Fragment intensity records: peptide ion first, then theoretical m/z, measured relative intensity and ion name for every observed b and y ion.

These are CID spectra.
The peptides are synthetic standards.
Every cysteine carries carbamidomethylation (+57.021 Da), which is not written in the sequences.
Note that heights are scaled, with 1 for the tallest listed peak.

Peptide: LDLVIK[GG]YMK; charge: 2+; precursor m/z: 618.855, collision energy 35
1123.618|0.02 <y(8)>; 1090.597|0.18 <b(8)>; 1008.591|0.16 <y(7)>; 959.556|0.08 <b(7)>; 895.507|0.27 <y(6)>; 796.493|1.00 <b(6)>; 683.354|0.46 <y(4)>; 562.313|0.14 <y(8)++>; 554.355|0.12 <b(5)>; 504.799|0.36 <y(7)++>;
441.271|0.51 <b(4)>; 398.723|0.03 <y(5)++>; 342.202|0.27 <b(3)>; 278.153|0.05 <y(2)>; 229.118|0.06 <b(2)>

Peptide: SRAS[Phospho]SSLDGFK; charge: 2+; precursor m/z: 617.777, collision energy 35
1088.441|0.02 <b(10)>; 991.413|0.02 <y(9)>; 884.351|0.05 <b(8)>; 753.378|0.03 <y(7)>; 569.208|1.00 <b(5)>; 496.210|0.09 <y(9)++>; 482.176|0.02 <b(4)>; 471.190|0.01 <b(9)++>; 466.230|0.02 <y(4)>; 351.203|0.06 <y(3)>

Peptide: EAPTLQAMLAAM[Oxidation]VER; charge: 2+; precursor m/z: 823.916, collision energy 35
1472.712|0.04 <b(14)>; 1343.670|0.04 <b(13)>; 1248.644|0.02 <y(11)>; 1244.601|0.05 <b(12)>; 1135.560|0.25 <y(10)>; 1097.566|0.08 <b(11)>; 1026.529|0.17 <b(10)>; 1007.501|0.24 <y(9)>; 955.492|0.15 <b(9)>; 936.464|0.22 <y(8)>;
842.408|0.06 <b(8)>; 805.424|0.17 <y(7)>; 759.394|0.02 <y(14)++>; 723.876|1.00 <y(13)++>; 711.367|0.09 <b(7)>; 692.340|0.43 <y(6)>; 675.349|0.02 <y(12)++>; 640.330|0.06 <b(6)>; 624.826|0.01 <y(11)++>; 621.302|0.39 <y(5)>;
550.265|0.19 <y(4)>; 512.271|0.05 <b(5)>; 403.230|0.07 <y(3)>; 304.162|0.03 <y(2)>

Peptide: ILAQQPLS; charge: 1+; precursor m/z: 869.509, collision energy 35
764.466|0.53 <b(7)>; 651.382|0.07 <b(6)>; 643.341|0.10 <y(6)>; 572.304|0.07 <y(5)>; 554.330|1.00 <b(5)>; 444.245|0.12 <y(4)>; 426.271|0.18 <b(4)>; 316.187|0.05 <y(3)>; 298.213|0.02 <b(3)>

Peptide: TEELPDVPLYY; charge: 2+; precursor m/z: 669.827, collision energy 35
1157.573|0.04 <b(10)>; 1108.556|1.00 <y(9)>; 994.509|0.65 <b(9)>; 784.372|0.17 <b(7)>; 570.277|0.21 <b(5)>; 555.281|0.48 <y(4)>; 231.098|0.21 <b(2)>

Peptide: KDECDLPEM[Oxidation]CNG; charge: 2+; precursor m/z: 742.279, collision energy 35
1294.475|0.02 <b(10)>; 1134.444|0.05 <b(9)>; 987.409|0.06 <b(8)>; 951.355|0.01 <y(8)>; 858.366|0.01 <b(7)>; 836.328|0.06 <y(7)>; 761.313|1.00 <b(6)>; 723.244|0.98 <y(6)>; 704.763|0.13 <b(11)++>; 648.229|0.11 <b(5)>;
626.191|0.02 <y(5)>; 533.202|0.02 <b(4)>; 497.148|0.04 <y(4)>; 350.113|0.02 <y(3)>

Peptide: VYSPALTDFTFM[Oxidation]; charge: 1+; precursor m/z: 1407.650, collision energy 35
1308.582|0.02 <y(11)>; 1242.604|0.62 <b(11)>; 1145.518|0.82 <y(10)>; 1095.536|0.30 <b(10)>; 1058.486|1.00 <y(9)>; 994.488|0.49 <b(9)>; 961.434|0.05 <y(8)>; 890.396|0.22 <y(7)>; 847.420|0.10 <b(8)>; 777.312|0.20 <y(6)>;
732.393|0.14 <b(7)>; 676.265|0.04 <y(5)>; 631.345|0.09 <b(6)>; 561.238|0.08 <y(4)>; 518.261|0.02 <b(5)>; 447.224|0.02 <b(4)>; 414.169|0.01 <y(3)>

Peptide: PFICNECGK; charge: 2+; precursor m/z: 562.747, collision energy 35
1027.434|0.17 <y(8)>; 978.381|0.02 <b(8)>; 921.359|0.04 <b(7)>; 880.365|1.00 <y(7)>; 767.281|0.68 <y(6)>; 761.329|0.06 <b(6)>; 632.286|0.02 <b(5)>; 607.250|0.16 <y(5)>; 518.243|0.07 <b(4)>; 514.220|0.05 <y(8)++>;
493.208|0.05 <y(4)>; 440.686|0.04 <y(7)++>; 364.165|0.12 <y(3)>; 358.213|0.11 <b(3)>; 245.128|0.38 <b(2)>; 204.134|0.03 <y(2)>